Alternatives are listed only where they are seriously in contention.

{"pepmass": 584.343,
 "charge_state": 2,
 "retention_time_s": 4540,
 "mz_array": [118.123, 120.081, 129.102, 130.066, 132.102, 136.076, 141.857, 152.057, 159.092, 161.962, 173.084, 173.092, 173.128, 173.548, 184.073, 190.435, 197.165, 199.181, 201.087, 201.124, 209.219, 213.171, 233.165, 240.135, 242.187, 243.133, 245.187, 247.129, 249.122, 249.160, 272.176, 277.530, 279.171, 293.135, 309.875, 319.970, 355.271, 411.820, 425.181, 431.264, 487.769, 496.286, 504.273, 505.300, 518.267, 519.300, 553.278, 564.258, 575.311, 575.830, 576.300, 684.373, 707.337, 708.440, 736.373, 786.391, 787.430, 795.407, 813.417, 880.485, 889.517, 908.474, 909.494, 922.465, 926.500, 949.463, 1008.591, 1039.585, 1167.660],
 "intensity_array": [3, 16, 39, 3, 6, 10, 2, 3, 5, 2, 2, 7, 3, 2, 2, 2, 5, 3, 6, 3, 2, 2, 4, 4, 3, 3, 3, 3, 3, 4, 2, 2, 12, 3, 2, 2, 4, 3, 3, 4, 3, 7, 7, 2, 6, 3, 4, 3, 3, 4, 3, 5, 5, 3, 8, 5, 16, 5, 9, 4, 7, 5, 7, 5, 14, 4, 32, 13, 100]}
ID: KLIEKNYFL (prob. 0.99)
Modified residues: none; Elemental formula: C57H90N12O14; Calculated monoisotopic mass: 1166.6699 Da; Backbone bonds with an ion: 6 of 8; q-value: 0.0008; Source protein: ATP-dependent RNA helicase DDX18 (DDX18, Q9NVP1); Protein positions: 567-575; Measured neutral mass: 1166.671 Da
Explained peaks: 132.102 (y1 +L); 279.171 (y2 +F); 684.373 (y5 +KNY); 813.417 (y6 +E); 926.500 (y7 +I); 1039.585 (y8 +L); 242.187 (b2 +KL); 355.271 (b3 +I); 889.517 (b7); 795.407 (y6-H2O); 708.440 (b6-H2O); 575.830 (p-NH3²⁺); 425.181 (NYF internal); 553.278 (KNYF internal); 120.081 (imm F); 136.076 (imm Y)

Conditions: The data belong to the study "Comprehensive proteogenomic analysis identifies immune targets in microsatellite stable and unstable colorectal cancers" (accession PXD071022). The sample comes from Homo sapiens. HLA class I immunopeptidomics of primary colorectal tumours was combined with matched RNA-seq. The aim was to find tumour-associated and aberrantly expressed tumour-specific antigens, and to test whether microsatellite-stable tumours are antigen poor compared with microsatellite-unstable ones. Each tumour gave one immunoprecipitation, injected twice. Recorded for this sample: material: primary tumor tissue (colon); clinical group: colorectal adenocarcinoma; extract: HLA class I peptides (W6/32 immunoprecipitation). No enzymatic digestion preceded the measurement of these peptides. The instrument used was Orbitrap Ascend.